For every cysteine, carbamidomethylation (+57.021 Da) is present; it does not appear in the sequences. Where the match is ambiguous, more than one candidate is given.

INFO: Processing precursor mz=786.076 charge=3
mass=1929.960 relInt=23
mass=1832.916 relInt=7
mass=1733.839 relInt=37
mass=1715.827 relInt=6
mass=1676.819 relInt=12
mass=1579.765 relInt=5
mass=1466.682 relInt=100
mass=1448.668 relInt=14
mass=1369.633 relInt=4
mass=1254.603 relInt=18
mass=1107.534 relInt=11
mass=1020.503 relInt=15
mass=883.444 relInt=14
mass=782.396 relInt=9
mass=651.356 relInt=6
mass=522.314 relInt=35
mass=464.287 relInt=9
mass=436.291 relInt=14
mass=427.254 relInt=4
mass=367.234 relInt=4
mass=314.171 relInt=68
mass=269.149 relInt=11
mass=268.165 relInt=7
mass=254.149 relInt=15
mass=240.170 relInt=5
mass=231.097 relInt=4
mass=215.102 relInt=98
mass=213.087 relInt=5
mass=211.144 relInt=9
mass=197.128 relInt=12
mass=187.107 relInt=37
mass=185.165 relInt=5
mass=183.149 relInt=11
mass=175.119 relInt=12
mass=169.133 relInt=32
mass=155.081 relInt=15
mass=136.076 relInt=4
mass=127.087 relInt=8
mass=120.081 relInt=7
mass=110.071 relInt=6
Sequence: DVVLPVGPLPDFSHTMEPHLR
Confidence in the match: very high
Chemical formula: C107H166N28O30S; Theoretical neutral mass: 2355.2045 Da; Matched intensity: 94%; Bond coverage: 17 of 20; Protein: Ribosome assembly factor mrt4 (LOC118277504, A0A2H1W034); Location: 134-154
Fragment ions:
110.071  Imm-H
120.081  Imm-F
127.087  int(GP-CO)
155.081  int(GP)
169.133  int(PV-CO)
175.119  y(1)
183.149  int(LP-CO)
187.107  a(2)
197.128  int(PV)
211.144  int(LP)
213.087  int(PD)
215.102  b(2)
254.149  int(PVG)
268.165  int(GPL)
314.171  b(3)
367.234  int(LPVG)
427.254  b(4)
464.287  int(PVGPL)
522.314  y(4)
651.356  y(5)
782.396  y(6)
883.444  y(7)
1020.503  y(8)
1107.534  y(9)
1254.603  y(10)
1369.633  y(11)
1448.668  y(12)-H2O
1466.682  y(12)
1579.765  y(13)
1676.819  y(14)
1715.827  y(15)-H2O
1733.839  y(15)
1832.916  y(16)
1929.960  y(17)

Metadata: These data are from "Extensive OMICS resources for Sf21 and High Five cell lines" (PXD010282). The study covers Spodoptera frugiperda and Trichoplusia ni. Experimental condition: strain: Sf21; material: cells; extract: tryptic peptides, high pH reversed-phase prefractionated; method: MaxQuant Andromeda peak list, HCD FTMS. Peptides were generated by digestion with trypsin. Where isotope peaks gave a fragment's charge, it was converted to its singly charged m/z.